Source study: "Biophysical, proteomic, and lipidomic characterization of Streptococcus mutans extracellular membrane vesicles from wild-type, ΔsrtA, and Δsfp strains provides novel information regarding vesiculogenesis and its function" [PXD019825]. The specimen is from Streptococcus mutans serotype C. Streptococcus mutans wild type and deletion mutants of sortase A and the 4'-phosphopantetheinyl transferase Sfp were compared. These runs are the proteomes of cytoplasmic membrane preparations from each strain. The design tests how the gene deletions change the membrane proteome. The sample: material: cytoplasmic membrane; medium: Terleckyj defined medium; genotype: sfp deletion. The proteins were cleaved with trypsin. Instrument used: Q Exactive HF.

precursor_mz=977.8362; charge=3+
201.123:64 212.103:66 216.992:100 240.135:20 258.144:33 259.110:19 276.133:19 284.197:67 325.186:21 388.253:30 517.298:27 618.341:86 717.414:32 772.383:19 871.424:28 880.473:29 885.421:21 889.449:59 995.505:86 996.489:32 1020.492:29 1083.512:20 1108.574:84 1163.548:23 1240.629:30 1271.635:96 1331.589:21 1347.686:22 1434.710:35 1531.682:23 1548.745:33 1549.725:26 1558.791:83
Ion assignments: 388.25 (y3+ +LQK), 517.30 (y4+ +E), 618.34 (y5+ +T), 717.41 (y6+ +V), 880.47 (y7+ +Y), 995.51 (y8+ +D), 1108.57 (y9+ +L), 1271.64 (y10+ +Y), 1434.71 (y11+ +Y), 1548.75 (y12+ +N), 258.14 (b3+ +LGS), 889.45 (b9+), 240.14 (b3-H2O+), 871.42 (b9-H2O+), 1083.51 (b11-NH3+), 201.12 (int(SI)), 212.10 (int(PN)), 284.20 (int(LGI)), 325.19 (int(LPN))
Match: LGSINSM[Oxidation]GLPNLGINYYLDYVTELQK (90%)
Monoisotopic mass: 2930.4736 Da
Bond coverage: 12 of 25
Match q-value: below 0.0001
Taxon: Streptococcus mutans
Precursor neutral mass: 2930.487 Da
Order taken from the database: L1-S3, I4-L9, P10-I14, L24-K26